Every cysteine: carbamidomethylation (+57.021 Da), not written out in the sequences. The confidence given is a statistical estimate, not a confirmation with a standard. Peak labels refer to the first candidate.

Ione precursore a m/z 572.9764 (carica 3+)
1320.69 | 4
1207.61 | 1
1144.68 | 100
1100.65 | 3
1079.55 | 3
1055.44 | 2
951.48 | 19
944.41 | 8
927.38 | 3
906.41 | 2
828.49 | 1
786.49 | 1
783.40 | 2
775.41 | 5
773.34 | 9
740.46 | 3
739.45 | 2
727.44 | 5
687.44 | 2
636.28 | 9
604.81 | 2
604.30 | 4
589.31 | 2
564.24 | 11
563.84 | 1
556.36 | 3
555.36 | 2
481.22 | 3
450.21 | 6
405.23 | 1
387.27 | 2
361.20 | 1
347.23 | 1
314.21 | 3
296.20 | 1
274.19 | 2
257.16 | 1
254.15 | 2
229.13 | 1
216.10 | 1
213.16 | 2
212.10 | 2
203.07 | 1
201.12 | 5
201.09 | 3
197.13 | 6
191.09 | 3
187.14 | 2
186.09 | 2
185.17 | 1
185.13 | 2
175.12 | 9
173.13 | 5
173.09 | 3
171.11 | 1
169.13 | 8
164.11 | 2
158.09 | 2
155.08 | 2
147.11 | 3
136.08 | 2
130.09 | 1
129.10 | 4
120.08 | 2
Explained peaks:
y1	175.12
y6	589.31
y8	783.40
y10	951.48
y12	1079.55
y14	1207.61
y14²⁺	604.30
y15	1320.69
b2	201.12
y1-NH3	158.09
a2	173.13
Peptide: SLPVIGAGAPAGHGQATGR - 90%
Formula: C73H121N25O23
Calculated monoisotopic mass: 1715.9067 Da
Precursor error: +0.4 ppm
Bonds covered: 8 of 18
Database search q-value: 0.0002
Species: Streptomyces rimosus
Neutral mass: 1715.907 Da
Order taken from the database: S1-L2, P3-V4, G6-A7, G8-A9, P10-A11, G12-H13, G14-G18

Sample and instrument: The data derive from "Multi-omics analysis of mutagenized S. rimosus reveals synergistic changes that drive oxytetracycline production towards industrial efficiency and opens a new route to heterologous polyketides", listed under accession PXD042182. The sample comes from Streptomyces rimosus subsp. rimosus. Sample details: material: cells. Cleavage enzyme: trypsin. The instrument used was Q Exactive HF. Peaks come from MaxQuant's processed lists, in which most multiply charged fragments are given as 1+.